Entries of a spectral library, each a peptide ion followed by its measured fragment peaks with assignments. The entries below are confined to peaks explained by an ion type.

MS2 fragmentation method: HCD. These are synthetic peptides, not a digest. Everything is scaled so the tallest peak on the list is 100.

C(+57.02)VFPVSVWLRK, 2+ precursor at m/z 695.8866
112.087 2 imm. R-NH3
120.081 15 imm. F
129.102 20 y1-H2O
130.086 5 y1-NH3
133.043 7 a1
147.113 7 y1
159.092 4 imm. W
169.134 9 int. PV-CO
197.128 6 int. PV
217.133 7 int. FP-CO
232.111 100 a2
245.127 7 int. FP
260.106 46 b2
266.150 2 int. PVS-H2O
284.161 3 int. PVS
303.214 3 y2
379.178 2 a3
407.176 7 b3
416.298 3 y3
492.803 9 y8(2+)
566.337 3 y9(2+)
585.350 3 y4-NH3
602.381 6 y4
701.443 5 y5
771.450 3 y6-NH3
788.478 22 y6
887.547 10 y7
967.578 5 y8-NH3
984.598 65 y8
1114.639 2 y9-NH3
1131.667 26 y9
Match probability: 99%

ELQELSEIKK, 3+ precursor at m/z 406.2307
129.102 7 y1-H2O
130.086 2 y1-NH3
147.113 7 y1
173.128 2 int. LS-CO
194.649 1 y3(2+)
199.071 2 int. SE-H2O
201.124 1 int. LS
215.139 16 a2
217.082 3 int. SE
225.123 18 b2-H2O
230.114 1 int. QE-CO
240.098 1 int. QE-H2O
242.150 4 int. LQ
242.186 2 int. IK
243.134 3 b2
250.166 2 y4-H2O(2+)
257.197 1 y2-H2O
258.108 6 int. QE
259.170 1 y4(2+)
275.208 6 y2
302.687 21 y5(2+)
312.156 1 int. ELS-H2O
325.522 3 y8(3+)
330.166 2 int. ELS
350.224 2 y6-H2O(2+)
353.182 17 b3-H2O
354.165 2 b3-NH3
359.229 21 y6(2+)
363.217 2 y9(3+)
371.192 2 b3
388.292 8 y3
414.745 44 y7-H2O(2+)
423.750 17 y7(2+)
478.774 32 y8-H2O(2+)
479.267 100 y8-NH3(2+)
482.225 4 b4-H2O
487.779 14 y8(2+)
499.325 2 y4-H2O
500.235 1 b4
517.335 6 y4
544.323 3 y9(2+)
586.356 2 y5-H2O
604.367 19 y5
682.340 1 b6-H2O
717.451 5 y6
846.494 2 y7
Match probability: 99%

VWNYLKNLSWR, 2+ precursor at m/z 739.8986
136.076 15 imm. Y
158.093 4 y1-NH3
159.092 59 imm. W
175.119 32 y1
200.139 2 int. NL-CO
228.134 5 int. NL
242.186 7 int. LK
246.124 3 int. SW-CO
249.160 6 int. YL-CO
250.118 35 int. NY-CO
258.160 65 a2
274.118 5 int. SW
277.155 3 int. YL
278.114 23 int. NY
286.155 74 b2
297.155 3 int. NLS-H2O
301.129 43 int. WN
315.165 3 int. NLS
344.171 9 y2-NH3
356.229 5 int. LKN
361.198 12 y2
372.202 3 a3
391.198 17 int. NYL
400.198 48 b3
402.229 7 y6(2+)
431.204 6 y3-NH3
443.261 3 int. KNLS
448.230 27 y3
458.771 4 y7(2+)
464.193 14 int. WNY
519.295 4 int. NYLK
535.266 7 a4
540.305 9 y8(2+)
544.289 2 y4-NH3
561.315 25 y4
563.260 7 b4
588.812 5 y9-NH3(2+)
597.326 12 y9(2+)
657.340 3 y5-H2O
658.332 11 b5-H2O
675.357 82 y5
681.852 6 y10-NH3(2+)
690.366 8 y10(2+)
785.446 2 y6-H2O
786.428 11 b6-H2O
803.453 100 y6
899.513 7 y7-NH3
916.536 79 y7
1079.600 52 y8
1175.632 3 y9-H2O
1176.616 22 y9-NH3
1193.643 87 y9
1379.724 5 y10
Match probability: 99%